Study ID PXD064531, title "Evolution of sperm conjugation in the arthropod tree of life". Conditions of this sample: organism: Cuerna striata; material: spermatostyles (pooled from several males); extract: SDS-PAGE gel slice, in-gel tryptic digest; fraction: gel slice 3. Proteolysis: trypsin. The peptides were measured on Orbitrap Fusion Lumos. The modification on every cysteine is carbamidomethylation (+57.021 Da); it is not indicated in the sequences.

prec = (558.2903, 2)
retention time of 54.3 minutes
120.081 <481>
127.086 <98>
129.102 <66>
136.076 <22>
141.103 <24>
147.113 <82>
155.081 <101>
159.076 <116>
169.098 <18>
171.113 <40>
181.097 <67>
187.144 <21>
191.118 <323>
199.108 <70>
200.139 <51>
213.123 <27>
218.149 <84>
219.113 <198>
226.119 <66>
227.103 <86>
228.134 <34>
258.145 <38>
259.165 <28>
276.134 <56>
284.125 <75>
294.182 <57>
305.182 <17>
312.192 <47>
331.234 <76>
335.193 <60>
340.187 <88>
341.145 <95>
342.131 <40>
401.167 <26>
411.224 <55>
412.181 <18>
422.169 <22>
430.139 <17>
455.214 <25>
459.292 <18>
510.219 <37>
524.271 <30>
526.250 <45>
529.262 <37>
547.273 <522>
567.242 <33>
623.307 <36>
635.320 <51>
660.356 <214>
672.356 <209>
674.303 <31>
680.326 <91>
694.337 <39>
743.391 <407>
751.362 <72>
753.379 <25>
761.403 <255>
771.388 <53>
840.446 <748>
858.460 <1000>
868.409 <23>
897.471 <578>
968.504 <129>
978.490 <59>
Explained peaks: imm F 120.081, int GP-28 127.086, y1-18 129.102, int PA-28 141.103, y1 147.113, int GP 155.081, int PA 169.098, a2 191.118, int PE-28 199.108, y2-18 200.139, y2 218.149, b2 219.113, int AGP 226.119, int PE 227.103, b3 276.134, int PAD 284.125, y3 331.234, int PEI 340.187, int GPAD 341.145, int DPE 342.131, int PEIA 411.224, int DPEI 455.214, int PADPE 510.219, int PADPEI 623.307, y6 672.356, y7 743.391, y8 840.446, y9 897.471, y10 968.504
Match: FAGPADPEIAK, probability 0.99
Theoretical neutral mass: 1114.5659 Da
Explained intensity: 57%
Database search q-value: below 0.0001
Observed mass: 1114.566 Da
Order not fixed by the main ion series: D6-E8